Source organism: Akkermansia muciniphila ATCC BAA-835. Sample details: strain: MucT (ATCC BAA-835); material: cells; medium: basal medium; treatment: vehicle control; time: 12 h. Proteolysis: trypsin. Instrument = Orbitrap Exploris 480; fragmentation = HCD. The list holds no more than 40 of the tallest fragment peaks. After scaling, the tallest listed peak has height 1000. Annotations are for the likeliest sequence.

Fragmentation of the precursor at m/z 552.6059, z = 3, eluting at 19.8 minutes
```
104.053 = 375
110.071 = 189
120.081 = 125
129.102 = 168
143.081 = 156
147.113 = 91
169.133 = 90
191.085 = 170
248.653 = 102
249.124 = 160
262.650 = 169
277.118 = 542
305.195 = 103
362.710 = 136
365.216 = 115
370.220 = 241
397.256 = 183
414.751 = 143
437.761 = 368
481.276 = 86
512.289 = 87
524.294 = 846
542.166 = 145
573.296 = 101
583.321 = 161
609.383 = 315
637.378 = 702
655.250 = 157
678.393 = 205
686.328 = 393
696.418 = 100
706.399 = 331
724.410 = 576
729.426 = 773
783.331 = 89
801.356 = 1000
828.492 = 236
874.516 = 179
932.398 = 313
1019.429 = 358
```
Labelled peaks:
147.113 y1 +K
397.256 y3 +HL
583.321 y5 +AD
686.328 y6 +C
801.356 y7 +D
932.398 y8 +M
1019.429 y9 +S
370.220 b3 +VRN
524.294 b5 +PG
262.650 b5++
637.378 b6 +L
724.410 b7 +S
362.710 b7++
129.102 y1-H2O
120.081 b2-NH3++
706.399 b7-H2O
609.383 a6
696.418 a7
104.053 imm. M
110.071 imm. H
Candidate: VRNPGLSMDCADHLK
Posterior probability: 0.99
Chemical formula: C68H114N22O22S2 | Mass error: +2.4 ppm | Bond coverage: 9 of 14 | Source protein: Organic solvent tolerance-like N-terminal domain-containing protein (Amuc_0678, B2UPY0) | Observed mass: 1654.796 Da